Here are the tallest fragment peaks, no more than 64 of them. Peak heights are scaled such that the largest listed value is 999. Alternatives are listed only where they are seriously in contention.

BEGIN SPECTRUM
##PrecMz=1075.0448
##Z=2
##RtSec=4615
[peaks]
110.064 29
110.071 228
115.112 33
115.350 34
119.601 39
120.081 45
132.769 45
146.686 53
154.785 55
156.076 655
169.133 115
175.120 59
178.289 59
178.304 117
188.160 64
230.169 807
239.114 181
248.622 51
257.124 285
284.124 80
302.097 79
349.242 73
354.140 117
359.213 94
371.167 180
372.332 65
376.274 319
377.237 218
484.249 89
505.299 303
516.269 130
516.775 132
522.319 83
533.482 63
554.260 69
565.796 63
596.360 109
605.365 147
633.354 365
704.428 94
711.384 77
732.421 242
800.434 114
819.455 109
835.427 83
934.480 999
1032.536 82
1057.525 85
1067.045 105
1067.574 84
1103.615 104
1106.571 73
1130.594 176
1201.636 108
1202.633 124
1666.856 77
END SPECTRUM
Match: (+229.16)-FQQVSDPVATEFSLNTH
Match confidence: high, 99%
PTMs: a TMT 6/10/11-plex tag on the N-terminus
Formula: C93[13C]4H146N23[15N]O31
Calculated mass: 2148.0690 Da
Matched intensity: 65%
Source protein: FRAS1-related extracellular matrix protein 2 (Frem2, Q6NVD0)
Species: Mus musculus
Order not shown by the fragments: P7-V8, T10-S13
Fragment assignments:
- Imm-H, 110.071
- Imm-F, 120.081
- y1, 156.076
- intact tag, 230.169
- y2-H2O, 239.114
- y2, 257.124
- a1, 349.242
- y3-NH3, 354.140
- y3, 371.167
- b1, 377.237
- y4, 484.249
- b2, 505.299
- y5-NH3, 554.260
- b3, 633.354
- a4, 704.428
- b4, 732.421
- b5, 819.455
- b6, 934.480
- b8, 1130.594
- b9, 1201.636
- b9 isotope, 1202.633

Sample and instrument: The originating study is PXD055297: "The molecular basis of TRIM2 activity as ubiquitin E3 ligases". Species in the dataset: Homo sapiens and Mus musculus. Sample details: method: TMT isobaric labelling, high pH reversed-phase fractionation, nanoLC-MS/MS DDA; fraction: fraction 11. Proteins were cut into peptides with trypsin. These are HCD spectra.